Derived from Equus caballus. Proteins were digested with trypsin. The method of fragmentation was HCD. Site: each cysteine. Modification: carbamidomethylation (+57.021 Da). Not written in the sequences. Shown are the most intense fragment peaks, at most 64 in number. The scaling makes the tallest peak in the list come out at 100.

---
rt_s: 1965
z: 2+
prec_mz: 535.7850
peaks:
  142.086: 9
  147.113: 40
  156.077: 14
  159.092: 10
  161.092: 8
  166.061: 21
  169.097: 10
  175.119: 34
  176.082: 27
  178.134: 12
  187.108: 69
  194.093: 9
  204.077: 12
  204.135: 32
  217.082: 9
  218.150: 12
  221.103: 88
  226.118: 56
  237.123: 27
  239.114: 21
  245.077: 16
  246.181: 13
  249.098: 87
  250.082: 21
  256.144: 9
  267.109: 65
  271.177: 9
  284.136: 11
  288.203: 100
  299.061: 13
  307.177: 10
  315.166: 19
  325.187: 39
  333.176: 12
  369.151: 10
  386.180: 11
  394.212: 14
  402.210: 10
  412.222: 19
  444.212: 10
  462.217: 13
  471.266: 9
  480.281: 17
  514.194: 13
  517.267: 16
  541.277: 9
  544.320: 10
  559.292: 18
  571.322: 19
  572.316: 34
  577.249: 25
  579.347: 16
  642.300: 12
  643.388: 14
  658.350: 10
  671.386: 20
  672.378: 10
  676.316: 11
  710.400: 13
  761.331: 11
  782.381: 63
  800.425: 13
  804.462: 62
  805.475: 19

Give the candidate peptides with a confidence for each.
EHPQVSFVK (99%)

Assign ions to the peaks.
147.113: y_1
239.114: a_2
246.181: y_2
249.098: b_2-H2O
267.109: b_2
315.166: int QVS
325.187: int PQV
471.266: y_8^2+
480.281: y_4
579.347: y_5
804.462: y_7

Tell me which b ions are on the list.
b2.